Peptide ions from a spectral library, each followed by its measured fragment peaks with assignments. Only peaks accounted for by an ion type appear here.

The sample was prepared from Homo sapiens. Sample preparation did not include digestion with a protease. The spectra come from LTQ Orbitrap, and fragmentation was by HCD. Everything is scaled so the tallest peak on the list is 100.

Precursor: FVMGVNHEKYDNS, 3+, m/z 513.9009
(110.071,16) "Imm-H" | (120.080,100) "Imm-F" | (136.075,24) "Imm-Y" | (189.069,7) "int(MG)" | (202.082,3) "y_2-H2O"
(203.066,4) "y_2-NH3" | (219.148,58) "a_2" | (220.092,4) "y_2" | (247.143,11) "b_2" | (252.109,3) "int(NH)"
(288.136,6) "int(VMG)" | (503.712,19) "y_8++" | (581.758,4) "y_10++" | (626.280,4) "y_5" | (638.767,5) "y_11-NH3++"
(647.277,10) "y_11++" | (755.320,4) "y_6" | (892.378,5) "y_7" | (1006.418,4) "y_8"
Reliability: almost certain